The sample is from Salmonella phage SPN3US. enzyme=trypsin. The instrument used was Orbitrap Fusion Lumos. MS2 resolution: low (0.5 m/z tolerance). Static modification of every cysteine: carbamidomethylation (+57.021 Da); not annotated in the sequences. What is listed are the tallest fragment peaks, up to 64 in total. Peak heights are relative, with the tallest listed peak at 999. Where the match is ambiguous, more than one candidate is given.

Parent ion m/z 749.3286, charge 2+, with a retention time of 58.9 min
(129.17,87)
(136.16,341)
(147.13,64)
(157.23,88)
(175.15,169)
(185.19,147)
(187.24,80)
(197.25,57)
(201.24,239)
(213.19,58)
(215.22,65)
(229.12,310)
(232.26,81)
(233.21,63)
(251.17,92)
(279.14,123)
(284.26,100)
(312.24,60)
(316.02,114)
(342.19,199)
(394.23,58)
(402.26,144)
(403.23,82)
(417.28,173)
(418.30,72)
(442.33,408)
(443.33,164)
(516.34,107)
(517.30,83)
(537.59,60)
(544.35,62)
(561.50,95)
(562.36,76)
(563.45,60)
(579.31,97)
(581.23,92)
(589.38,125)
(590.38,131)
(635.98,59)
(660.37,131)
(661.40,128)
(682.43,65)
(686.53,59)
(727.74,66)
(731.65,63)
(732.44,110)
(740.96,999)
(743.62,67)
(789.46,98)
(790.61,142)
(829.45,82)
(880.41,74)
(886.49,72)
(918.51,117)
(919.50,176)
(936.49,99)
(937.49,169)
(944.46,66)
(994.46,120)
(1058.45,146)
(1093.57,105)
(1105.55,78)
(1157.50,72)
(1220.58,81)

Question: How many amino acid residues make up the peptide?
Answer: Peptide length = 13 residues.

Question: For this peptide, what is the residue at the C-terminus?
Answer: Arginine, written R.

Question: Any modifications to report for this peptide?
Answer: No modification to report.

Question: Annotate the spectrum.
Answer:
157.23	y1-H2O
175.15	y1
215.22	y2-NH3
232.26	y2
251.17	a2
279.14	b2
394.23	b3
442.33	y4
443.33	y4 isotope
589.38	y5
660.37	y6
789.46	y7
918.51	y8

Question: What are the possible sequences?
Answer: YDDGEEEAFPLGR (99%)

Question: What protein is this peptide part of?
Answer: Putative DNA-directed RNA polymerase beta subunit 5 (SPN3US_0241, G5DEY4), residues 1080 to 1092.